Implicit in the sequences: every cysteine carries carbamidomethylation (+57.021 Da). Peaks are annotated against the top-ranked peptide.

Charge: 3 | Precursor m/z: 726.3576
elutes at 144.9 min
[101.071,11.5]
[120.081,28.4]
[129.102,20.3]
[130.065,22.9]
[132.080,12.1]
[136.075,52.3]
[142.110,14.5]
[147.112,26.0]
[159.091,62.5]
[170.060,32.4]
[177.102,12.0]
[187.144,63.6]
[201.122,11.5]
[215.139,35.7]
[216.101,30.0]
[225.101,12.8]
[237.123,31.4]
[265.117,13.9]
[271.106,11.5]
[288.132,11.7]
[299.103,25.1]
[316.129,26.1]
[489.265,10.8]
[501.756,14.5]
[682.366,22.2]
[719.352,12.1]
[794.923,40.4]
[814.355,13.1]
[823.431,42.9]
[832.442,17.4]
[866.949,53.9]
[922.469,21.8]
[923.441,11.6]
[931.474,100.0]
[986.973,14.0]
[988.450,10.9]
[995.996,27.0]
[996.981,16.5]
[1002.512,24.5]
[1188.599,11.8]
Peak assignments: 682.366 is y11^2+, 794.923 is y13^2+, 823.431 is y14^2+, 866.949 is y15^2+, 931.474 is y16^2+, 995.996 is y17^2+, 316.129 is b2, 922.469 is y16-H2O^2+, 986.973 is y17-H2O^2+, 288.132 is a2, 187.144 is int(IT-CO), 215.139 is int(IT), 101.071 is Q immonium, 120.081 is F immonium, 159.091 is W immonium
Shortlist:
1. WEESGPQFITNSEEVRLR (0.90)
Modifications: none; Mass error: -1.8 ppm; Source protein: Mitotic spindle assembly checkpoint protein MAD2A (MAD2L1, Q13257); Residues: 167-184; Neutral mass: 2176.051 Da

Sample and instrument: Species: Homo sapiens. Sample conditions: material: colorectal tissue, microdissected cells (FFPE); clinical group: normal mucosa. Digestion was done with trypsin. Fragmentation by HCD.